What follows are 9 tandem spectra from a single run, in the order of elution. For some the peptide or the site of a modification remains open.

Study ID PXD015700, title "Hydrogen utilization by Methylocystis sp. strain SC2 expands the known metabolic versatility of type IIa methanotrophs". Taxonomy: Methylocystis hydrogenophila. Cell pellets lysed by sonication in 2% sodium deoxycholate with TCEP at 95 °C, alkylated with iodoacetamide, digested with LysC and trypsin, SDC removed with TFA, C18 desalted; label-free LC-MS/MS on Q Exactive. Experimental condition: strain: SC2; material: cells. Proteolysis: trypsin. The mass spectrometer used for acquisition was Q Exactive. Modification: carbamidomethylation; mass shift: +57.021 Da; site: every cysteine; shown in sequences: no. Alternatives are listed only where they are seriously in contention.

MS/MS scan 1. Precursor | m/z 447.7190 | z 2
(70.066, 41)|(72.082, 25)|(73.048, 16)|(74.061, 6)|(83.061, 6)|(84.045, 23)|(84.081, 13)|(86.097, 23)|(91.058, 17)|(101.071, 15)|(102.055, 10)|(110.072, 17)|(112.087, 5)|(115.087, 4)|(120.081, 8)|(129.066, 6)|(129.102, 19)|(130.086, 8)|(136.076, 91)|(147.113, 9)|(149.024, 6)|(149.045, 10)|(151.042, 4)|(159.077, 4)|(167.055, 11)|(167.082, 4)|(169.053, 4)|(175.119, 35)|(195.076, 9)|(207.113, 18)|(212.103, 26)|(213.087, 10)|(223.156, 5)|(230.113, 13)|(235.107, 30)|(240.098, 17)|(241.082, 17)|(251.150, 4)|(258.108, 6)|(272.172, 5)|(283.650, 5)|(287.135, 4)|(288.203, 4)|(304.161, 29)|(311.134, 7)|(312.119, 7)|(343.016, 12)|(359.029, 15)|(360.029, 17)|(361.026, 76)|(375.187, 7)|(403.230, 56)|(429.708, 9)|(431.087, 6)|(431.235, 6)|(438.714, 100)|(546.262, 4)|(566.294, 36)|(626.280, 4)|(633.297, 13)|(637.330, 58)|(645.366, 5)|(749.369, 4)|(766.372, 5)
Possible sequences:
#1 QEAYVER - high, 99%
Marked peaks:
438.71: precursor-H2O 2+
136.08: Y immonium
637.33: y5
403.23: y3
566.29: y4
175.12: y1
235.11: internal AY
304.16: y2
72.08: V immonium
84.05: E-H2O immonium
207.11: internal AY-CO
240.10: b2-H2O
241.08: b2-NH3
101.07: a1
230.11: a2
102.06: E immonium
311.13: b3-H2O
312.12: b3-NH3
258.11: b2
766.37: y6
283.65: y4 2+
112.09: R-NH3 immonium
287.14: y2-NH3

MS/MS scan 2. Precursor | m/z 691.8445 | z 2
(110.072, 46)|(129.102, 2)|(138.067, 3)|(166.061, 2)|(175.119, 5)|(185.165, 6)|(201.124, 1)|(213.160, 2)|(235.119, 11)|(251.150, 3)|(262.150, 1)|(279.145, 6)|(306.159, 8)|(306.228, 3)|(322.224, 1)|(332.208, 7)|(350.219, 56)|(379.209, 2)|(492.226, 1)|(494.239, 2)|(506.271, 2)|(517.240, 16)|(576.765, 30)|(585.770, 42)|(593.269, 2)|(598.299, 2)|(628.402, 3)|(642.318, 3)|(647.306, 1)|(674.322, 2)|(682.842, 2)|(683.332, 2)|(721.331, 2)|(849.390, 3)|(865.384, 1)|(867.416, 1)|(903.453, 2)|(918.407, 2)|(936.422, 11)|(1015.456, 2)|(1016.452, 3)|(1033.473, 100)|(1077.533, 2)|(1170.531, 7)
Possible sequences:
#1 VIHPSQQTGEMR - high, 99%
Marked peaks:
1033.47: y9
350.22: b3
110.07: H immonium
585.77: y10 2+
576.77: y10-H2O 2+
517.24: y9 2+
936.42: y8
235.12: internal HP
306.16: y2
332.21: b3-H2O
1170.53: y10
185.17: a2
175.12: y1
849.39: y7
251.15: internal IH
642.32: y11 2+
1016.45: y9-NH3
721.33: y6
682.84: precursor-H2O 2+
683.33: precursor-NH3 2+
213.16: b2
1077.53: b10
918.41: y8-H2O
1015.46: y9-H2O
593.27: y5
492.23: y4
322.22: a3

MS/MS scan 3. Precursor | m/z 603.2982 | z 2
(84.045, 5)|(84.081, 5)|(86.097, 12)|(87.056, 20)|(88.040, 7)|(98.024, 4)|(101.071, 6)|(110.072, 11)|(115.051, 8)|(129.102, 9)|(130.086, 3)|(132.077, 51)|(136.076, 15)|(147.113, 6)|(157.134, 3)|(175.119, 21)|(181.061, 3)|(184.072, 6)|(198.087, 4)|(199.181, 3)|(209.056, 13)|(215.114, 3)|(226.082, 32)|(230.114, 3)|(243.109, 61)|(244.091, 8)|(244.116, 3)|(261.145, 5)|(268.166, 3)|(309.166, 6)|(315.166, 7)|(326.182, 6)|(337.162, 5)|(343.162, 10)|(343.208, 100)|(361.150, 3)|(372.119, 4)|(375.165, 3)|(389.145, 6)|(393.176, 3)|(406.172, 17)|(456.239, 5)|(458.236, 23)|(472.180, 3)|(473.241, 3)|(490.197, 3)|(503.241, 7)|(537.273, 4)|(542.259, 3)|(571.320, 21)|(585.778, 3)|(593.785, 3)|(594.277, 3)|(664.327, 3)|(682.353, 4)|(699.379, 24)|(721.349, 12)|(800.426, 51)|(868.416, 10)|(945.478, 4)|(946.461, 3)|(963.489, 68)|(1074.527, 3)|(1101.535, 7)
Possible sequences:
#1 NQYTQIDPAR - high, 99%
Marked peaks:
343.21: y3
963.49: y8
243.11: b2
800.43: y7
226.08: b2-NH3
699.38: y6
458.24: y4
175.12: y1
571.32: y5
87.06: a1
406.17: b3
136.08: Y immonium
86.10: L/I immonium
88.04: D immonium
101.07: Q immonium
389.15: b3-NH3
326.18: y3-NH3
84.05: Q-NH3 immonium
682.35: y6-NH3
537.27: y9-H2O 2+
945.48: y8-H2O
215.11: a2
230.11: internal TQ
473.24: y8-H2O 2+
1074.53: y9-NH3
375.17: internal QYT-H2O
946.46: y8-NH3
490.20: b4-NH3
393.18: internal QYT

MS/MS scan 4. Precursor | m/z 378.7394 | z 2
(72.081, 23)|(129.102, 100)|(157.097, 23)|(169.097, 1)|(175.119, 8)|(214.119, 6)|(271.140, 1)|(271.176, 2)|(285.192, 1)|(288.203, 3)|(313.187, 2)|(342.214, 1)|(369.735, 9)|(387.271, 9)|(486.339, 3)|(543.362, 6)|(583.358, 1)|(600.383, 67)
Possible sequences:
#1 GVGGVVLR - medium, 65%
#2 GVGGVVIR - very low, 35%
Marked peaks (top candidate):
129.10: a2
600.38: y6
72.08: V immonium
157.10: b2
387.27: y3
369.74: precursor-H2O 2+
175.12: y1
543.36: y5
214.12: b3
486.34: y4
288.20: y2
313.19: internal VGGV
271.18: y2-NH3
271.14: b4
583.36: y6-NH3

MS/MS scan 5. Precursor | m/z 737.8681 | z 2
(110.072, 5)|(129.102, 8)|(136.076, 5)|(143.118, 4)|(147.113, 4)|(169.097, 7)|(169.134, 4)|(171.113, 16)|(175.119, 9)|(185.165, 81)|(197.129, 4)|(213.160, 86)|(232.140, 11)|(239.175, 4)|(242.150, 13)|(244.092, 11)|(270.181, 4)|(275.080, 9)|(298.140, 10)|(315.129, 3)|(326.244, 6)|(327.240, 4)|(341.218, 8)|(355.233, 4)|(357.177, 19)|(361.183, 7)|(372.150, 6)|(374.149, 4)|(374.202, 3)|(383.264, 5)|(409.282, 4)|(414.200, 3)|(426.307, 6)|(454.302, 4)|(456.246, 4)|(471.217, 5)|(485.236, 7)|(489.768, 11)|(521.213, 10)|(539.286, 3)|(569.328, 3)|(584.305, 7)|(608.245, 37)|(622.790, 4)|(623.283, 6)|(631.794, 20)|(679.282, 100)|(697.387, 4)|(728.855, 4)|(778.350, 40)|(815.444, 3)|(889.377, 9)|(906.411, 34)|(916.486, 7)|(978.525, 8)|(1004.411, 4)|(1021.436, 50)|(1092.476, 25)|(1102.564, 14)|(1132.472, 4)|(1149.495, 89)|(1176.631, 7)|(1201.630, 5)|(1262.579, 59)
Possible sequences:
#1 LVLGADQVASCEGR - high, 99%
Marked peaks:
679.28: y6
1149.50: y11
213.16: b2
185.17: a2
1262.58: y12
1021.44: y9
778.35: y7
608.25: y5
906.41: y8
1092.48: y10
631.79: y12 2+
357.18: internal LGAD
171.11: internal LG
242.15: internal LGA
232.14: y2
244.09: internal DQ
521.21: y4
889.38: y8-NH3
175.12: y1
341.22: internal VLGA
361.18: y3
326.24: b3
623.28: y12-NH3 2+
372.15: internal GADQ
426.31: a5
383.26: b4
697.39: b7
1132.47: y11-NH3
622.79: y12-H2O 2+
270.18: internal VLG
454.30: b5
1004.41: y9-NH3
143.12: internal LG-CO
414.20: internal ADQV
315.13: internal ADQ
569.33: b6

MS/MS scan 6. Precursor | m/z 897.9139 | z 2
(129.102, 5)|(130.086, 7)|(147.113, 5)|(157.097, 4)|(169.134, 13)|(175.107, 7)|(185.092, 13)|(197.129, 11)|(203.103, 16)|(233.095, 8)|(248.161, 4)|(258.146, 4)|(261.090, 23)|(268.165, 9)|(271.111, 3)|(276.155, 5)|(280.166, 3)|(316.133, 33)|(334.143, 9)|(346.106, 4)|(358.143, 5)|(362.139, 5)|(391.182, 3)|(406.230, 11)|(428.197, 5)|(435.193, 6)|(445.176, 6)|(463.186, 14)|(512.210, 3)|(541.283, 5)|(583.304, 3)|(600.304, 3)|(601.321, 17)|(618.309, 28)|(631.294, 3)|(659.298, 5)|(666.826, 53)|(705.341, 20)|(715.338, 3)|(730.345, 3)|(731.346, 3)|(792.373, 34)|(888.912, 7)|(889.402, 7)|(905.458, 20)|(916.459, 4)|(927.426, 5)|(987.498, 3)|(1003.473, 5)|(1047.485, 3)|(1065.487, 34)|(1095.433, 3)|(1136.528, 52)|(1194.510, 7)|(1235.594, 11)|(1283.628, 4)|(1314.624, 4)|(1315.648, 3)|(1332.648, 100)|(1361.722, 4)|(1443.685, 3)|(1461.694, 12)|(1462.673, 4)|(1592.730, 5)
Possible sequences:
#1 TTMEPVACISSPDGTTK - high, 99%
Marked peaks:
1332.65: y13
666.83: y13 2+
1136.53: y11
792.37: y8
1065.49: y10
316.13: b3-H2O
618.31: y6
261.09: internal ME
905.46: y9
705.34: y7
203.10: b2
463.19: b4
185.09: b2-H2O
169.13: internal PV-CO
1461.69: y14
197.13: internal PV
406.23: y4
1235.59: y12
334.14: b3
268.17: internal PVA
233.10: internal TM
888.91: precursor-H2O 2+
175.11: a2
889.40: precursor-NH3 2+
130.09: y1-NH3
445.18: b4-H2O
435.19: a4
147.11: y1
428.20: internal PVAC
541.28: internal PVACI
1592.73: y15
129.10: y1-H2O
358.14: internal MEP
362.14: internal TME
248.16: y2
731.35: y14 2+
1047.49: y10-H2O
1443.69: y14-H2O
730.35: b7
600.30: y6-H2O

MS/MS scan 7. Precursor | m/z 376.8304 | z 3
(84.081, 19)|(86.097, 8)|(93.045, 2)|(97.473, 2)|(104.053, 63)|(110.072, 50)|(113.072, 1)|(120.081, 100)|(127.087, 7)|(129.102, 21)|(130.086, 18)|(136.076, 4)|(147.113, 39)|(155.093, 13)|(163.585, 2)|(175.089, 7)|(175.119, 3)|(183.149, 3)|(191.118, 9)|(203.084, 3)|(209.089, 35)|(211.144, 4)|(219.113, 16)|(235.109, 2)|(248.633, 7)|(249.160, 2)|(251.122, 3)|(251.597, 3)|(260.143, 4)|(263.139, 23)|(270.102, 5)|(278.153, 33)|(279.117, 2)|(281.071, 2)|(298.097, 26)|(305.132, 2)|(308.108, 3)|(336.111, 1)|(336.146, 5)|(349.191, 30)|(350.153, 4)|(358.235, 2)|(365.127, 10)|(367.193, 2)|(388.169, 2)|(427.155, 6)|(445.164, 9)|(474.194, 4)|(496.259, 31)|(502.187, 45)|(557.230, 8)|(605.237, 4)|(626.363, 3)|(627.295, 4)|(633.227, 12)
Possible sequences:
#1 HCFGMFAMK - high, 99%
Marked peaks:
120.08: F immonium
104.05: M immonium
110.07: H immonium
502.19: b4
147.11: y1
278.15: y2
496.26: y4
349.19: y3
298.10: b2
129.10: y1-H2O
84.08: K-NH3 immonium
130.09: y1-NH3
219.11: internal FA
633.23: b5
365.13: internal CFG
445.16: b3
191.12: internal FA-CO
175.09: internal AM-CO
248.63: y4 2+
427.16: b3-H2O
270.10: a2
627.30: y5
350.15: internal MFA
260.14: y2-H2O
474.19: a4
251.60: b4 2+
203.08: internal AM
308.11: b5-H2O 2+
251.12: internal MF-CO
279.12: internal MF

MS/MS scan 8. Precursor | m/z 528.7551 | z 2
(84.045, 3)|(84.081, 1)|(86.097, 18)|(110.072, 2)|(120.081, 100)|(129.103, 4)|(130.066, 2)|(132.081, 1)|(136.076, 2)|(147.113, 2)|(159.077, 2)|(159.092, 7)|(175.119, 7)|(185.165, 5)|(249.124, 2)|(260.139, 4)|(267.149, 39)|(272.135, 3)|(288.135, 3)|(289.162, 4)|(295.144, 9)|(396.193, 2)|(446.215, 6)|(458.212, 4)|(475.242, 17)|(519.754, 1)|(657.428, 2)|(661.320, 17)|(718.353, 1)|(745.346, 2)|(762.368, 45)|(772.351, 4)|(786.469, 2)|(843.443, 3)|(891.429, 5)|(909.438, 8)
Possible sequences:
#1 FFTWWNR - high, 99%
Marked peaks:
120.08: F immonium
762.37: y5
267.15: a2
661.32: y4
475.24: y3
295.14: b2
909.44: y6
159.09: W immonium
175.12: y1
446.22: y6-H2O 2+
891.43: y6-H2O
289.16: y2
458.21: y3-NH3
260.14: internal TW-CO
288.14: internal TW
272.14: y2-NH3
745.35: y5-NH3
396.19: b3
249.12: internal FT
519.75: precursor-H2O 2+

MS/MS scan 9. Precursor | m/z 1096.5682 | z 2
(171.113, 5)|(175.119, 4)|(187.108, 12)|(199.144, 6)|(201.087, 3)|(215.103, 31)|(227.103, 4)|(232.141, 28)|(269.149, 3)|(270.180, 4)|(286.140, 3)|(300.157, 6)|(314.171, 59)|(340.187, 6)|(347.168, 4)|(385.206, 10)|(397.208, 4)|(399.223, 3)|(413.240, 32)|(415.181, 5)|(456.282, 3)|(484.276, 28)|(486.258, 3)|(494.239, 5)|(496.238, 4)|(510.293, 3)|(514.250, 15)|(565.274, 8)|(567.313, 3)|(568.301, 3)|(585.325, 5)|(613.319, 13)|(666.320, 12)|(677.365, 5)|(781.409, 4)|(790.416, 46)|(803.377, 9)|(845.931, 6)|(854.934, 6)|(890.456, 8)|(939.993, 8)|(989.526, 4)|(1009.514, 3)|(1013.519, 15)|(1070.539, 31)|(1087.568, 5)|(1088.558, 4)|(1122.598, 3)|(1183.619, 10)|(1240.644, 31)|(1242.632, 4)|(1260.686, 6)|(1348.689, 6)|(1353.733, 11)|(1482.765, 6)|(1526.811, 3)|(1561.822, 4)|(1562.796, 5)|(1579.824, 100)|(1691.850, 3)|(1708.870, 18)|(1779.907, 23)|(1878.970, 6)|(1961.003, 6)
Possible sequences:
#1 DVVVAEPELGLGPLHTAFDGR - high, 99%
Marked peaks:
1579.82: y15
314.17: b3
790.42: y15 2+
413.24: b4
215.10: b2
1240.64: y12
1070.54: y10
232.14: y2
484.28: b5
1779.91: y17
1708.87: y16
1013.52: y9
613.32: b6
187.11: a2
666.32: y6
1353.73: y13
1183.62: y11
803.38: y7
890.46: y17 2+
939.99: y18 2+
565.27: y5
199.14: internal VV
1878.97: y18
300.16: internal VAE
1961.00: b19
1482.77: y14
340.19: internal PEL
845.93: y16-H2O 2+
854.93: y16 2+
171.11: internal VA
1087.57: precursor-H2O 2+
1562.80: y15-NH3
494.24: y4
677.37: y13 2+
585.33: a6
175.12: y1
781.41: y15-H2O 2+
989.53: y19 2+
270.18: internal VVA
1561.82: y15-H2O
347.17: y3
227.10: internal EP
397.21: internal VAEP
510.29: internal PELGL
456.28: a5
1122.60: b11
1009.51: b10
1691.85: y16-NH3
1526.81: b15
201.09: internal AE
567.31: internal PELGLG
399.22: internal VVAE